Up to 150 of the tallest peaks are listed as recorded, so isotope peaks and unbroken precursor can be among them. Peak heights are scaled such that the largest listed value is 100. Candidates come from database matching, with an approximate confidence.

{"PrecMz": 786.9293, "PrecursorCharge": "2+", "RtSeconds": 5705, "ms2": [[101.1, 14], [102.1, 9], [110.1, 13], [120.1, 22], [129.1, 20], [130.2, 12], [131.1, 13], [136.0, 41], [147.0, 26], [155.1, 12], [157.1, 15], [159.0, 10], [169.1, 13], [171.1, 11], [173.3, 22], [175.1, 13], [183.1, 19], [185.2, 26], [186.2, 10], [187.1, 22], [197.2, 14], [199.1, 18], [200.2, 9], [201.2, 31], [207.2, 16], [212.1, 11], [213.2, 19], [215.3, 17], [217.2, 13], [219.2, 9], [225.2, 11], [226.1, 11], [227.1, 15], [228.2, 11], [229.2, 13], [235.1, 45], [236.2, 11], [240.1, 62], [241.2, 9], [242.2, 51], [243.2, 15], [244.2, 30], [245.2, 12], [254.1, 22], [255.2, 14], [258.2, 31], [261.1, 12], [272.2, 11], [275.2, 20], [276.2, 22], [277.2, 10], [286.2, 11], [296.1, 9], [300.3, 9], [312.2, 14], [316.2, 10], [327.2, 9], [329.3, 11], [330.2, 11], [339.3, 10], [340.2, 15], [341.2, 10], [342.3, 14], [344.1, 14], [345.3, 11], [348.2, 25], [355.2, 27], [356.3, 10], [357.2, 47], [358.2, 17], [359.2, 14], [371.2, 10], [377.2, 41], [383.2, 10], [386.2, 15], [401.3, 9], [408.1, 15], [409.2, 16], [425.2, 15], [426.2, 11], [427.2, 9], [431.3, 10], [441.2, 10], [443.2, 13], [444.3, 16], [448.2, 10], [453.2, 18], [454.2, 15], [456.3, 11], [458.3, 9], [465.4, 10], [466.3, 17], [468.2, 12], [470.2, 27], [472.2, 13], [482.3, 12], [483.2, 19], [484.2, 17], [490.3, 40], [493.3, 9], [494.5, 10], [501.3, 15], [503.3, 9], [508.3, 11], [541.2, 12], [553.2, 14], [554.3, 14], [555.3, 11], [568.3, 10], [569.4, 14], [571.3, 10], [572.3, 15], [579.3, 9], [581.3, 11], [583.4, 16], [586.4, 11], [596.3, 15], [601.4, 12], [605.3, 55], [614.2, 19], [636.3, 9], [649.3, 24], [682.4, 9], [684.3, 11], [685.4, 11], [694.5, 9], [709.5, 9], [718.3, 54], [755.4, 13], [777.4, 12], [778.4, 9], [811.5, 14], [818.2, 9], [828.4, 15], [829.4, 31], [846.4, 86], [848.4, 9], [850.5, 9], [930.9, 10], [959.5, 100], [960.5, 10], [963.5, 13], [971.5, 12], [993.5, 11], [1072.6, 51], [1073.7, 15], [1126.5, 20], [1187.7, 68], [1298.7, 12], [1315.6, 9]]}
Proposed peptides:
- GSLQDLLQLDLTEK (confidence 99%)
Modifications: none
Calculated monoisotopic mass: 1571.8407 Da
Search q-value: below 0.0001
Observed mass: 1571.844 Da
Explained peaks: y1-18 = 129.1, y1 = 147.0, b3-18 = 240.1, b3 = 258.2, y2 = 276.2, y3 = 377.2, b4 = 386.2, y4-18 = 472.2, b5-18 = 483.2, y4 = 490.3, b5 = 501.3, b6-18 = 596.3, y5 = 605.3, y6 = 718.3, y7-17 = 829.4, y7 = 846.4, y8 = 959.5, y8 iso1 = 960.5, y9 = 1072.6, y9 iso1 = 1073.7, y10 = 1187.7, y11-17 = 1298.7

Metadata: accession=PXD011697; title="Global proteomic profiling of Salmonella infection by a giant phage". The analysed material came from Salmonella phage SPN3US. Conditions of this sample: material: cells; medium: M9CA medium with glucose. The peptides result from digestion with trypsin. Instrument of acquisition: Orbitrap Fusion Lumos. Fragments were measured at unit resolution, so match them within 0.5 m/z.